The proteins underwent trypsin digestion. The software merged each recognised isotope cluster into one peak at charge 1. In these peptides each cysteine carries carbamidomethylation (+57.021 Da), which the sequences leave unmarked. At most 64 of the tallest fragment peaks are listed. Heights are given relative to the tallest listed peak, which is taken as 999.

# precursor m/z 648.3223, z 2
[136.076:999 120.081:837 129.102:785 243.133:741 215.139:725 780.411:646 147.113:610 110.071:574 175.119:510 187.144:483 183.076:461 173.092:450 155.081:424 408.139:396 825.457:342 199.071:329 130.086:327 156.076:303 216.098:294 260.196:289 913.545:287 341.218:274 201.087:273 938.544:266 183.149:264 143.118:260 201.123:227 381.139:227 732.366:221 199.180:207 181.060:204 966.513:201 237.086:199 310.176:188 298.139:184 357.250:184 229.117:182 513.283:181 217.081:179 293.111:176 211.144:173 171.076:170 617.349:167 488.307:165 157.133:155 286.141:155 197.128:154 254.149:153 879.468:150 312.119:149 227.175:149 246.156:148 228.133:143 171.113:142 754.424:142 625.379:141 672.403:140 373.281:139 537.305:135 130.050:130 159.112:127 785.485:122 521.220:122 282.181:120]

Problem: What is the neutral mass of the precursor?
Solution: In daltons, 1294.630, from (m/z − 1.00728) × 2.

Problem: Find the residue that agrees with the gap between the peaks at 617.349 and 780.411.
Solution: Difference 163.062, in line with tyrosine (Y) (residue mass 163.063).

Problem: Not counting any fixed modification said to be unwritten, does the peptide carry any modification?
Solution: No.

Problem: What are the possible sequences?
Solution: EAESVYEDLLK, 0.99

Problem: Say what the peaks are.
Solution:
147.113 y(1)
260.196 y(2)
373.281 y(3)
488.307 y(4)
617.349 y(5)
780.411 y(6)
966.513 y(8)
201.087 b(2)
129.102 y(1)-H2O
130.086 y(1)-NH3
183.076 b(2)-H2O
312.119 b(3)-H2O
173.092 a(2)
408.139 internal YED
521.220 internal YEDL
136.076 imm Y